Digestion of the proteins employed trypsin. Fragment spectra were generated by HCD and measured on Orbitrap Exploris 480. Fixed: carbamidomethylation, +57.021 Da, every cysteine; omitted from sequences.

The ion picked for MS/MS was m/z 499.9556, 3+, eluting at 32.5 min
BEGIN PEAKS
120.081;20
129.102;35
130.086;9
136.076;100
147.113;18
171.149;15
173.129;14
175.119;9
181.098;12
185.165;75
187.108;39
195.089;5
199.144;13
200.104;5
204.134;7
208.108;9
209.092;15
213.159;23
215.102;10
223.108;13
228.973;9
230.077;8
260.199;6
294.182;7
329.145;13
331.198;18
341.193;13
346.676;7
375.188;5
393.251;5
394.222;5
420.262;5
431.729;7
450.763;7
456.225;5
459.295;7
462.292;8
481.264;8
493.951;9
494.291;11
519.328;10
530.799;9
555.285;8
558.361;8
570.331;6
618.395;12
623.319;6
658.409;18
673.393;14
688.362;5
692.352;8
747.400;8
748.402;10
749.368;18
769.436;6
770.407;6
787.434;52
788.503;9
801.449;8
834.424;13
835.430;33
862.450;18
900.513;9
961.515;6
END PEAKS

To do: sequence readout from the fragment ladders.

In neutral form, the 3+ precursor at m/z 499.9556 has a mass of 1496.845 Da.

y ladder from the C-terminus, baseline water + proton = 19.018:
y1 147.113: +128.095 = K
y2 204.134: +57.021 = G
y3 341.193: +137.059 = H
y4 456.225: +115.032 = D
y5 555.285: +99.060 = V
y6 692.352: +137.067 = H
y7 749.368: +57.016 = G
y8 862.450: +113.082 = L/I
y9 961.515: +99.065 = V
From: last y ion; to: whole peptide (MH+); difference: 536.34 = residues left unassigned

From these steps alone: [536.34]VLGHVDHGK. L is written for L/I.

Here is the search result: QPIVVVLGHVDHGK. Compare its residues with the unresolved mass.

536.34: QPIVV, 536.332 by calculation
Whole peptide: calculated 1496.846 Da, measured 1496.845.

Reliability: 99%
Ion assignments: 187.108 [y(2)-NH3]; 129.102 [y(1)-H2O]; 749.368 [y(7)]; 862.450 [y(8)]; 147.113 [y(1)]; 209.092 [b(2)-NH3]; 341.193 [y(3)]; 618.395 [b(6)-H2O]; 519.328 [b(5)-H2O]; 788.503 [b(8)-H2O]; 530.799 [y(10)^2+]; 130.086 [y(1)-NH3]; 208.108 [b(2)-H2O]; 493.951 [parent-H2O^3+]; 555.285 [y(5)]; 481.264 [y(9)^2+]; 692.352 [y(6)]; 204.134 [y(2)]; 431.729 [y(8)^2+]; 346.676 [y(6)^2+]; 961.515 [y(9)]; 570.331 [b(11)-H2O^2+]; 375.188 [y(7)^2+]; 456.225 [y(4)]; 420.262 [b(4)-H2O]